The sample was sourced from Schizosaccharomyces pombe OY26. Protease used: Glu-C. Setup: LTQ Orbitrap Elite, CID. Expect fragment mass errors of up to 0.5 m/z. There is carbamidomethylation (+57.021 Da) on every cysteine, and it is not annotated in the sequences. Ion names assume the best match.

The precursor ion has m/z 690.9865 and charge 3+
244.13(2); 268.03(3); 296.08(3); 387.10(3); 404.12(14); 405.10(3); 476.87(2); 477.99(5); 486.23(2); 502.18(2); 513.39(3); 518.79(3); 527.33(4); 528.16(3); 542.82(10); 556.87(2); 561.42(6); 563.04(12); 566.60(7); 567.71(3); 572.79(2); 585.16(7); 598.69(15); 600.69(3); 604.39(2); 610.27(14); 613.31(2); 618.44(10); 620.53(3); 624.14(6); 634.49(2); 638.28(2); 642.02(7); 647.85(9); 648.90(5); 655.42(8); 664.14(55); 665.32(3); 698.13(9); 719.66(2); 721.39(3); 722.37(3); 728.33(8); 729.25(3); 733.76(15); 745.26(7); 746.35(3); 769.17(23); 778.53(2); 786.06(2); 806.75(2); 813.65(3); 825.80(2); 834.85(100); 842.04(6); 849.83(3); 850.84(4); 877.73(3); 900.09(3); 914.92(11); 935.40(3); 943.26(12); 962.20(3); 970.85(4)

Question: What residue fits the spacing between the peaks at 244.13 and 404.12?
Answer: A difference of 159.99 is observed; it matches cysteine (C) with carbamidomethylation, residue mass 160.03.

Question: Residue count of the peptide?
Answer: Its length is 19 residues.

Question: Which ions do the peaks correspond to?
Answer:
- b2, 244.13
- b3, 404.12
- b3 iso1, 405.10
- y17+++, 610.27
- y7, 638.28
- y13++, 664.14
- y14++, 721.39
- b6, 745.26
- b6 iso1, 746.35
- y15++, 786.06
- y16++, 834.85
- y17++, 914.92
- y18++, 943.26

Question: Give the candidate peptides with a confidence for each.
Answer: {"WGCPEDPSGRYQAGHVAAL": "very high, 99%"}